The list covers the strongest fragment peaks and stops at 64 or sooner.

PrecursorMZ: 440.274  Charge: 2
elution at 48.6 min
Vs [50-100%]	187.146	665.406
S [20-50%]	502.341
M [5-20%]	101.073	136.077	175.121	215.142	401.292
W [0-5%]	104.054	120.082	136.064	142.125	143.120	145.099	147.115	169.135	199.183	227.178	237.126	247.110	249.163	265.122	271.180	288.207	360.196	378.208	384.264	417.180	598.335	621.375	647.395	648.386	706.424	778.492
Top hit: TLYTILR
Estimated confidence: 99%
Other candidates: none close
Elemental formula: C41H70N10O11
Backbone bonds with an ion: 6 of 6
Species: Leuconostoc gelidum
Precursor neutral mass: 878.533 Da
Interpreted peaks: 175.121 y1; 288.207 y2; 401.292 y3; 502.341 y4; 665.406 y5; 778.492 y6; 215.142 b2; 378.208 b3; 271.180 y2-NH3; 384.264 y3-NH3; 647.395 y5-H2O; 648.386 y5-NH3; 360.196 b3-H2O; 187.146 a2; 199.183 int. IL-CO; 227.178 int. IL; 237.126 int. YT-CO; 247.110 int. YT-H2O; 265.122 int. YT; 136.077 immonium Y

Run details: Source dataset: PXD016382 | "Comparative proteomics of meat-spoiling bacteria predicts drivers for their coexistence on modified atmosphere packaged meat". The sample: material: bacterial cells; medium: meat simulation medium; time: exponential growth phase. Enzyme: trypsin. Recorded with HCD fragmentation (instrument: Q Exactive HF-X).